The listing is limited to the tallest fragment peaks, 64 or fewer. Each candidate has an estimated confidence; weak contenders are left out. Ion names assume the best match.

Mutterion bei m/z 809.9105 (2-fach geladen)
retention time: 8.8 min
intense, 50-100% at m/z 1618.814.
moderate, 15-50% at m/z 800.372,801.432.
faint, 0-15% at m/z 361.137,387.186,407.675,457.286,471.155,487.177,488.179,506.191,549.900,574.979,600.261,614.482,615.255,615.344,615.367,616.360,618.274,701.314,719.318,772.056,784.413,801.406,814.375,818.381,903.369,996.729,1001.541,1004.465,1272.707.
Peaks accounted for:
457.29	y4
615.37	y6 +GT
801.43	y7 +W
1001.54	y9 +TV
1272.71	y12 +SAL
618.27	b6
719.32	b7 +T
818.38	b8 +V
1004.47	b9 +W
784.41	y7-NH3
487.18	b5-H2O
600.26	b6-H2O
701.31	b7-H2O
800.37	b8-H2O
801.41	prec-NH3++
1618.81	prec
361.14	int(SDSA)
387.19	int(DSAL)
Sequences that fit:
  (cam)-SSDSALTVWGTGKPR (speculative)
  SSD(cam)SALTVWGTGKPR (speculative)
The doubt is over which residue is modified.

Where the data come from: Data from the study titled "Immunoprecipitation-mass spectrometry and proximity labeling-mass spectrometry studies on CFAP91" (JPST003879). Species of origin: Mus musculus. Experimental condition: method: nanoLC-MS/MS, timsTOF Pro. Digestion: trypsin.